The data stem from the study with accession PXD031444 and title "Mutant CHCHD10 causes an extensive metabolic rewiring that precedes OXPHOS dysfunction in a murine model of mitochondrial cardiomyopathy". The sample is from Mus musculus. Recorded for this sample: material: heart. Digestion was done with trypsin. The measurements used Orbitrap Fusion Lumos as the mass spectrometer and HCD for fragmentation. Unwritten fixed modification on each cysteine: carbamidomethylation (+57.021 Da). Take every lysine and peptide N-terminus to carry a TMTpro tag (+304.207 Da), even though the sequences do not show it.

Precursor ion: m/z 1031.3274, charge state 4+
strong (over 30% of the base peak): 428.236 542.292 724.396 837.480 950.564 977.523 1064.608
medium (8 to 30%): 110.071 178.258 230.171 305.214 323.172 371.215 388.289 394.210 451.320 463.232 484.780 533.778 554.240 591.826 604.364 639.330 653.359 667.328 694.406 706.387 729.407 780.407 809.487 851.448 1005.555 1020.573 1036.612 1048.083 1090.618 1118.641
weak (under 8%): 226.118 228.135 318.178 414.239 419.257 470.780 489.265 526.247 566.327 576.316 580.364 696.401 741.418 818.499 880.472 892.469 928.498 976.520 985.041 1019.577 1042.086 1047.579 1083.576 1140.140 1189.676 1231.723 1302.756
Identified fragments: y1 +K 451.320; y2 +E 580.364; y3 +N 694.406; y5 +AD 880.472; y6 +P 977.523; y6++ 489.265; y7 +I 1090.618; y9++ +KL 818.499; y13++ 1019.577; y14++ +G 1048.083; y16++ +AI 1140.140; b1 +N 419.257; b2 +F 566.327; b3 +S 653.359; b4 +A 724.396; b5 +I 837.480; b6 +I 950.564; b7 +N 1064.608; b4-H2O 706.387; b7-NH3 1047.579; a4 696.401; a5 809.487; a7 1036.612; internal PQ 226.118; internal IN 228.135; internal PPQ 323.172; internal PPQA 394.210; internal PPQAC 554.240; internal PPQACI 667.328; intact tag 305.214
Peptide: NFSAIINPPQACILAIGASEDKLIPADNEK (99%)
Modified residues: only the fixed ones; Chemical formula: C165[13C]21H304N40[15N]6O55S; Calculated mass: 4121.2653 Da; Matched intensity: 59%; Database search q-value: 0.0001; Protein: Dihydrolipoyllysine-residue acetyltransferase component of pyruvate dehydrogenase complex, mitochondrial (Dlat, Q8BMF4); Precursor neutral mass: 4121.280 Da; Stretches of unproven order: P8-L14, A15-I16, A18-D21, K22-L23, A26-D27